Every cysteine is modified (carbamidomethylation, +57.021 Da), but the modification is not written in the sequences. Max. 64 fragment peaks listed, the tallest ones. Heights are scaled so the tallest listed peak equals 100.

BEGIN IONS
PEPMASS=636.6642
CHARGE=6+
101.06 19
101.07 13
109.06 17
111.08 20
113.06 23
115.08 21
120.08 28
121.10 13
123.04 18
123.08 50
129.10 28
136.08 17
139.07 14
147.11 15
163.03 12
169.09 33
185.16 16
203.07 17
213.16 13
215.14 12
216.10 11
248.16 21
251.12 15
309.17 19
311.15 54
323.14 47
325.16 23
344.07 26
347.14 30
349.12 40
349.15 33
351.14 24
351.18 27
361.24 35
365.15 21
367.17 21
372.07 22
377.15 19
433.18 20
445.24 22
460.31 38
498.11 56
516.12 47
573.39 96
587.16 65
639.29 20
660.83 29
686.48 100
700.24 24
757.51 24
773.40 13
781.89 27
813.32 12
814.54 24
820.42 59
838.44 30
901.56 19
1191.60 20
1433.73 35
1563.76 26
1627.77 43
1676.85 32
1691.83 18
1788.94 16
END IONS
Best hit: IVKPNGEKPDEFESGISQALLELEM(ox)NSDLKAQLR, tentative, 60%
Peak identities:
1191.60,y10
660.83,y11 2+ +E
1433.73,y12 +L
781.89,y13 2+ +E
838.44,y14 2+ +L
1788.94,y15 +L
213.16,b2 +IV
1627.77,b15
1691.83,b31-NH3 2+
185.16,a2
101.07,Q immonium
120.08,F immonium

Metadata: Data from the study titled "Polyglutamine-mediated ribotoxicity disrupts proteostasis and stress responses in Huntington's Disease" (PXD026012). The study's record names Homo sapiens and Mus musculus. Sample details: method: HCD, Orbitrap MS/MS peak list (MaxQuant). The sample was digested using trypsin. Charge deconvolution was applied to those fragments whose charge was readable.